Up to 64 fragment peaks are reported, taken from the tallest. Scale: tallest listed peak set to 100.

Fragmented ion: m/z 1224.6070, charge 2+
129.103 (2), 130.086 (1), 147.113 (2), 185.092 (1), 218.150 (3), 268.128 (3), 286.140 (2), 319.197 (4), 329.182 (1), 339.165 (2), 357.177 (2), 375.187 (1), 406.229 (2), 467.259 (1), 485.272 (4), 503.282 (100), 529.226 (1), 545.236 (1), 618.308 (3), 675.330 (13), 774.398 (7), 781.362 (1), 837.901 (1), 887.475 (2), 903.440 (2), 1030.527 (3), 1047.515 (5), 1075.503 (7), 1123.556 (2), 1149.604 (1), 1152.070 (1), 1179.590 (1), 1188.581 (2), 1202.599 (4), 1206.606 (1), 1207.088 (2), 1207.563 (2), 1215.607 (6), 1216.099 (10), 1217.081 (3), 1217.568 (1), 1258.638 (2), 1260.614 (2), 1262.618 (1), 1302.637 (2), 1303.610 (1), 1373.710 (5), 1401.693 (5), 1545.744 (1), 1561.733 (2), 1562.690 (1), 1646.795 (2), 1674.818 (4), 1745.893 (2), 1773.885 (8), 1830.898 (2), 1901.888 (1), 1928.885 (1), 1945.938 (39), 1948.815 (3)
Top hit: TTGEGTSLRGDINVC[+57.0215]IVGDPSTAK
How sure: 0.99
Also possible: none in contention
Formula: C100H170N30O39S; Calculated mass: 2447.1962 Da; Precursor error: +1.3 ppm; Matched intensity: 87%; From protein: DNA replication licensing factor MCM6 (MCM6, Q14566); Measured neutral mass: 2447.199 Da
Fragment matches:
ion	m/z
y1-18	129.103
y1-17	130.086
y1	147.113
b2-18	185.092
y2	218.150
internal GDI	286.140
y3	319.197
internal PSTA	357.177
y4	406.229
y5-18	485.272
y5	503.282
b6-18	529.226
y6	618.308
y7	675.330
y8	774.398
b15^2	781.362
b16^2	837.901
y9	887.475
b9	903.440
y20^2	1030.527
y10	1047.515
b11	1075.503
y22^2	1123.556
b12	1188.581
parent-18^2	1215.607
parent-17^2	1216.099
y12	1260.614
b13	1302.637
y13	1373.710
b14	1401.693
y15	1545.744
b15	1561.733
b16	1674.818
a17	1745.893
b17	1773.885
b18	1830.898
b19-17	1928.885
b19	1945.938

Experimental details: Source organism: Homo sapiens. The sample: extract: whole proteome; method: triplex SILAC (light/medium/heavy), basic reversed-phase fractionation, Q Exactive; silac mix: light DMSO, medium lenalidomide 1 uM, heavy lenalidomide 10 uM; fraction: 02. Cleavage enzyme: trypsin. Method used for fragmentation: HCD.